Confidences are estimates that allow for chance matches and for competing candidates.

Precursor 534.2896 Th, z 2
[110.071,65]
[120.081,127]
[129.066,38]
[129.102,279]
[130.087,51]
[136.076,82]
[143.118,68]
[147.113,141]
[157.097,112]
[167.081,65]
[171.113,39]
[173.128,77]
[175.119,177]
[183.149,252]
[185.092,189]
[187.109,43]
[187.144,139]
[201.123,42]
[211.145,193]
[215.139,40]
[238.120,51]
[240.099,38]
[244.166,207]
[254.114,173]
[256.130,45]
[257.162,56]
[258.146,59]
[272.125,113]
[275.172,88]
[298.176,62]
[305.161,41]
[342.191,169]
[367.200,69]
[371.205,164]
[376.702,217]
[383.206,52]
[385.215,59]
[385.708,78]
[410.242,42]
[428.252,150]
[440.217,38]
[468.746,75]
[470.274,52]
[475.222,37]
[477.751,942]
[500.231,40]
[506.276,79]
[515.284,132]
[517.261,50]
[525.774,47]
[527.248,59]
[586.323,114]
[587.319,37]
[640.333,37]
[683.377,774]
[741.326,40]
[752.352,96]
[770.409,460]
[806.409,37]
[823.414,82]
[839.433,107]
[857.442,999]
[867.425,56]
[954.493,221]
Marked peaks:
- 147.113: y1
- 244.166: y2
- 428.252: y4
- 515.284: y5
- 258.146: y5^2
- 586.323: y6
- 683.377: y7
- 342.191: y7^2
- 770.409: y8
- 385.708: y8^2
- 857.442: y9
- 954.493: y10
- 477.751: y10^2
- 211.145: b2
- 298.176: b3
- 385.215: b4
- 640.333: b7
- 129.102: y1-H2O
- 130.087: y1-NH3
- 410.242: y4-H2O
- 376.702: y8-H2O^2
- 839.433: y9-H2O
- 468.746: y10-H2O^2
- 367.200: b4-H2O
- 806.409: b9-H2O
- 183.149: a2
- 525.774: precursor-NH3^2
- 157.097: internal PS-CO
- 167.081: internal PS-H2O
- 185.092: internal PS
- 238.120: internal SPA-H2O
- 254.114: internal PSS-H2O
- 256.130: internal SPA
- 272.125: internal PSS
- 440.217: internal PSSPA
- 527.248: internal PSSPAS
Peptide candidates: {"LPSSPASPSPK": "99%"}
Molecular formula: C47H78N12O16
Precursor error: -1.1 ppm
Share of listed intensity explained: 78%
Precursor neutral mass: 1066.565 Da

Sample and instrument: Sample source (organism): Homo sapiens. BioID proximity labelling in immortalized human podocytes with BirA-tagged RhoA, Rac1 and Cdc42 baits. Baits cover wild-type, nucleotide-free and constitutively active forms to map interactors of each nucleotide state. Sample conditions: material: immortalized podocytes, streptavidin pulldown; treatment: BioID bait Rac1; genotype: nucleotide-free mutant. Proteolysis was carried out with trypsin. Data were collected on Orbitrap Fusion.